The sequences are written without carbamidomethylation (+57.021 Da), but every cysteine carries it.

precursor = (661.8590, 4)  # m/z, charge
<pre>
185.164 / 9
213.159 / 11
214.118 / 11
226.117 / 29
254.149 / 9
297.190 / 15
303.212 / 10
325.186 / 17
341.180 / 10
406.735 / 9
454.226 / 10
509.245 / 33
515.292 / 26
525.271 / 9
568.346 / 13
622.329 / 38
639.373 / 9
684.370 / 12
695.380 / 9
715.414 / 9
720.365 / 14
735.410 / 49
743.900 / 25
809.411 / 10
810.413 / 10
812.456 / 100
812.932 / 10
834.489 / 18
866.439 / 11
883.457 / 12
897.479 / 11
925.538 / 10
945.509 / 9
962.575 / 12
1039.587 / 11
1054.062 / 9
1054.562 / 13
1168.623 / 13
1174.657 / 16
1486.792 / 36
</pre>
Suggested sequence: VNPGAVEAIAVHPTNPDKVLIGYNR, 0.90
Modifications: none
Chemical formula: C118H190N34O35
Calculated monoisotopic mass: 2643.4133 Da
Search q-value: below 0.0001
Neutral mass: 2643.407 Da
Interpreted peaks:
<pre>
185.164 / 9 "int VL-CO"
213.159 / 11 "int VL"
214.118 / 11 "b2"
226.117 / 29 "int PGA"
254.149 / 9 "?"
297.190 / 15 "?"
303.212 / 10 "?"
325.186 / 17 "int PGAV"
341.180 / 10 "int PDK"
406.735 / 9 "?"
454.226 / 10 "int PGAVE"
509.245 / 33 "y4"
515.292 / 26 "?"
525.271 / 9 "?"
568.346 / 13 "?"
622.329 / 38 "y5"
639.373 / 9 "?"
684.370 / 12 "?"
695.380 / 9 "y12++"
715.414 / 9 "?"
720.365 / 14 "b8-H2O"
735.410 / 49 "y6"
743.900 / 25 "y13++"
809.411 / 10 "?"
810.413 / 10 "?"
812.456 / 100 "?"
812.932 / 10 "?"
834.489 / 18 "y7"
866.439 / 11 "?"
883.457 / 12 "?"
897.479 / 11 "y16++"
925.538 / 10 "?"
945.509 / 9 "y17-NH3++"
962.575 / 12 "y8"
1039.587 / 11 "?"
1054.062 / 9 "y19++"
1054.562 / 13 "y19++ 13C"
1168.623 / 13 "?"
1174.657 / 16 "y10"
1486.792 / 36 "y13"
</pre>

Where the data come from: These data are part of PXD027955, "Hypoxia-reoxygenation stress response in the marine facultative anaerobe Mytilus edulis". This sample is of Mytilus edulis origin. Sample conditions: material: digestive gland mitochondria; extract: phosphoprotein enrichment; treatment: hypoxia-reoxygenation (10 min anoxia, 15 min reoxygenation). Digestion was done with trypsin. Acquisition instrument: Q Exactive.